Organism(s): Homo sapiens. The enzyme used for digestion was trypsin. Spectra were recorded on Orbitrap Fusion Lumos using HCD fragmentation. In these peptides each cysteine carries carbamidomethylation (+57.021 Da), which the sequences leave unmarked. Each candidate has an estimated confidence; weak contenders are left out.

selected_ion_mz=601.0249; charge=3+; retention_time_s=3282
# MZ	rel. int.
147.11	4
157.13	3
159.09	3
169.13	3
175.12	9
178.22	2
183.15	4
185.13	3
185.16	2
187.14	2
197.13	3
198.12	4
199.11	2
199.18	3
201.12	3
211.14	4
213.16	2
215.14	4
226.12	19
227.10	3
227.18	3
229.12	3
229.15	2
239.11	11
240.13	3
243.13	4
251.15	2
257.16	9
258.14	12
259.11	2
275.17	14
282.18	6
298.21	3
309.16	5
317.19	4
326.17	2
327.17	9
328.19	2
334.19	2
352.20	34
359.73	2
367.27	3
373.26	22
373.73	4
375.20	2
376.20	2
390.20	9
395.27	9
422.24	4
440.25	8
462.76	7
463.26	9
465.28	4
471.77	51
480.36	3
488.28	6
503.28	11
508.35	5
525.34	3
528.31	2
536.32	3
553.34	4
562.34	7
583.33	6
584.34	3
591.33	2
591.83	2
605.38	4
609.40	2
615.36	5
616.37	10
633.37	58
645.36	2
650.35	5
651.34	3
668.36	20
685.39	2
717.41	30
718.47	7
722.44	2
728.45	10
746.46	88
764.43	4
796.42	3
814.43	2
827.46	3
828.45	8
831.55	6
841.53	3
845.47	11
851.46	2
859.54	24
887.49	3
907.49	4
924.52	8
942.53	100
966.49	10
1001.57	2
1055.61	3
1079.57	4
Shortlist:
#1 THLPLALLPQTLLDQK: 99%
Modified residues: none; Chemical formula: C83H141N21O23; Monoisotopic mass: 1800.0509 Da; Precursor mass error: +1.1 ppm; Cleavages seen: 13 of 15; Order not shown by the fragments: T1-H2, P4-L5
Fragment assignments: 147.11 y1; 157.13 internal LA-CO; 183.15 internal LP-CO; 185.13 internal LA; 187.14 internal TL-CO; 197.13 internal TL-H2O; 198.12 internal PQ-CO; 199.18 internal LL-CO; 201.12 internal LD-CO; 211.14 internal LP; 215.14 internal TL; 226.12 internal PQ; 227.18 internal LL; 229.12 internal LD; 239.11 b2; 251.15 internal HL; 257.16 y2-H2O; 258.14 y2-NH3; 275.17 y2; 282.18 internal PLA; 298.21 internal LAL; 309.16 internal PQT-H2O; 317.19 b6++; 327.17 internal PQT; 334.19 b3-H2O; 352.20 b3; 373.73 b7++; 390.20 y3; 395.27 internal LPLA; 440.25 internal LPQT; 462.76 y8-H2O++; 463.26 y8-NH3++; 471.77 y8++; 503.28 y4; 508.35 internal PLALL; 528.31 y9++; 553.34 internal PQTLL; 562.34 b5; 584.34 b11-H2O++; 605.38 a6; 615.36 b6-H2O; 616.37 y5; 633.37 b6; 668.36 internal PQTLLD; 717.41 y6; 718.47 a7; 728.45 b7-H2O; 746.46 b7; 827.46 y7-H2O; 828.45 y7-NH3; 831.55 a8; 841.53 b8-H2O; 845.47 y7; 859.54 b8; 924.52 y8-H2O; 942.53 y8; 1055.61 y9